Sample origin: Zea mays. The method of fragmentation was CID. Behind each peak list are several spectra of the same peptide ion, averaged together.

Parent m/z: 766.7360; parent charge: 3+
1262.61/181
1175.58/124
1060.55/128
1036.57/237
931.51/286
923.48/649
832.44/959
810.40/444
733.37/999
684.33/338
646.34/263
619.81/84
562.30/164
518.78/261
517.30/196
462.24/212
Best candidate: HLGSLGSSALLSDEVVSEQLTR
P(correct): 90%
Alternatives: none close
PTMs: none
Chemical formula: C97H164N28O36
Calculated mass: 2297.1863 Da
Intensity explained: 100%
Fragment annotation:
| m/z | ion |
|---|---|
| 462.24 | b10++ |
| 517.30 | y4+ |
| 518.78 | b11++ |
| 562.30 | b12++ |
| 619.81 | b13++ |
| 646.34 | y5+ |
| 684.33 | b14++ |
| 733.37 | y6+ |
| 810.40 | b9+ |
| 832.44 | y7+ |
| 923.48 | b10+ |
| 931.51 | y8+ |
| 1036.57 | b11+ |
| 1060.55 | y9+ |
| 1175.58 | y10+ |
| 1262.61 | y11+ |